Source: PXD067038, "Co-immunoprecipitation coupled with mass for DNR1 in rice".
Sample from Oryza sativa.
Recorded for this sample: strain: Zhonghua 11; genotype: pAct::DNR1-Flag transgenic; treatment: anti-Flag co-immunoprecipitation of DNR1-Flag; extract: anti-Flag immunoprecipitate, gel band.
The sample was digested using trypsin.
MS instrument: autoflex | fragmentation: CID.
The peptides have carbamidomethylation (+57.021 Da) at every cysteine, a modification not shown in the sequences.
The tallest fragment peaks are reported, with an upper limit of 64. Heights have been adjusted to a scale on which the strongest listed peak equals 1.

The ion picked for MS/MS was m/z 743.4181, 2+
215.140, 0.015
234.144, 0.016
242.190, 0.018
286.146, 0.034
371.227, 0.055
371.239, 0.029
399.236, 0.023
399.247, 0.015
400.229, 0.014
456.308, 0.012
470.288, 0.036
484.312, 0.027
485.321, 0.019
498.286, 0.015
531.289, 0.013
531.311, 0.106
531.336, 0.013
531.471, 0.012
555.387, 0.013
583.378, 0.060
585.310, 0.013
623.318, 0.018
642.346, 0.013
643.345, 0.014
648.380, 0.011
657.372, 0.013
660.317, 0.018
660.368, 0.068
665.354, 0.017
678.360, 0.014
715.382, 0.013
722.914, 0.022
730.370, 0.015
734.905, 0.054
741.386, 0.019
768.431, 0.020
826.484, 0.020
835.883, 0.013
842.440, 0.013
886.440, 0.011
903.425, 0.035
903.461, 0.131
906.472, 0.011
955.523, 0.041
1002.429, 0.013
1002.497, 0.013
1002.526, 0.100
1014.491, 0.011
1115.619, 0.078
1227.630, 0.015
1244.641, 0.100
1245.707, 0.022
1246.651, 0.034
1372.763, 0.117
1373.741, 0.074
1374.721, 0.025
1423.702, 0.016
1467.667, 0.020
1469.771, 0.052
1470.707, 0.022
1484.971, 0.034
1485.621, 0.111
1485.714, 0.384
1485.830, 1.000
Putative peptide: not identified